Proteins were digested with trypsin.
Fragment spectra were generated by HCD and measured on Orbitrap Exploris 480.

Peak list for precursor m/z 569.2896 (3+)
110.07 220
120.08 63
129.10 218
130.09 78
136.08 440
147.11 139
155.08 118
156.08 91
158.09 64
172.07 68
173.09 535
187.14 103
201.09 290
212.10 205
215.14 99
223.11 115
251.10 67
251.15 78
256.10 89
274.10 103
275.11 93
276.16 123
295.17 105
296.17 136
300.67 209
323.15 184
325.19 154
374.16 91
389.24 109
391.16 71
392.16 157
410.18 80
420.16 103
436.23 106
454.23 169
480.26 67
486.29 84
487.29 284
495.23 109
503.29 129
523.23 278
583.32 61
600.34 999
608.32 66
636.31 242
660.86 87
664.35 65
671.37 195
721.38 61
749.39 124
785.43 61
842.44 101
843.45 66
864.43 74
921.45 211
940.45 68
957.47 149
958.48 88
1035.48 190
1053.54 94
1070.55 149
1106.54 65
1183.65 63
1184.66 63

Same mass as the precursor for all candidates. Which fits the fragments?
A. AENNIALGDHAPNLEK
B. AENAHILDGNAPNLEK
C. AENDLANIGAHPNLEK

Best fit: B

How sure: very high, 99%
Annotated peaks: 600.34 -> y5 | 173.09 -> a2 | 201.09 -> b2 | 523.23 -> b5 | 636.31 -> b6 | 110.07 -> H immonium | 129.10 -> y1-H2O | 921.45 -> b9 | 300.67 -> y5^2 | 212.10 -> PN internal | 671.37 -> y6 | 1035.48 -> b10 | 323.15 -> NAH internal | 454.23 -> PNLE internal | 325.19 -> PNL internal | 957.47 -> y9 | 1070.55 -> y10 | 147.11 -> y1 | 503.29 -> y4 | 749.39 -> b7 | 276.16 -> y2 | 389.24 -> y3 | 495.23 -> a5 | 436.23 -> NAHI internal | 842.44 -> y8 | 1053.54 -> y10-NH3 | 660.86 -> y12^2 | 251.15 -> HI internal | 130.09 -> y1-NH3 | 864.43 -> b8 | 940.45 -> y9-NH3 | 172.07 -> GN internal | 1106.54 -> b11 | 1184.66 -> y11 iso1 | 1183.65 -> y11 | 785.43 -> y7 | 583.32 -> y11-H2O^2